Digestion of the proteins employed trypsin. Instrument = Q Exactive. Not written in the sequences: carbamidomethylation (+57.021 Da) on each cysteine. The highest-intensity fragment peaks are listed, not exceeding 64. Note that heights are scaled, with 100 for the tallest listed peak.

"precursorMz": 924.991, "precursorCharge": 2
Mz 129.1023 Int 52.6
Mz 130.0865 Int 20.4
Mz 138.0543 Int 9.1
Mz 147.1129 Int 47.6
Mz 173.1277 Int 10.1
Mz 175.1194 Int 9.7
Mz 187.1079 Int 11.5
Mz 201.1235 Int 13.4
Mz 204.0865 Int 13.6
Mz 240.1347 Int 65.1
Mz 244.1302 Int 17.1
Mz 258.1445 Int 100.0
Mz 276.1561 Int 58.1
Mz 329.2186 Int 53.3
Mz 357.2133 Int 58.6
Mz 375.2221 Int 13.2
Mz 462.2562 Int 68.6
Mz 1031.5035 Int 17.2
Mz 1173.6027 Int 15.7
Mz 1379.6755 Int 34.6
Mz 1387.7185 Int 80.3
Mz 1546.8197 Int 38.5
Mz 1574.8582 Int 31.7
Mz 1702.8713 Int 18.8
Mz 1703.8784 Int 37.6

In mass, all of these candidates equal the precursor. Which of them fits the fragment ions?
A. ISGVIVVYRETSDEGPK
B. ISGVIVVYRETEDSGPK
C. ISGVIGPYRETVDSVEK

(C)
The b and y ions that match come to 6 for A, 6 for B and 10 for C.

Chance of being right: 0.99
Fragment assignments: 147.1129 [y1], 276.1561 [y2], 375.2221 [y3], 462.2562 [y4], 1379.6755 [y12], 201.1235 [b2], 258.1445 [b3], 357.2133 [b4], 1387.7185 [b13], 1702.8713 [b16], 129.1023 [y1-H2O], 130.0865 [y1-NH3], 240.1347 [b3-H2O], 173.1277 [a2], 329.2186 [a4], 187.1079 [int(SV)], 244.1302 [int(SGV)], 1703.8784 [b16 isotope]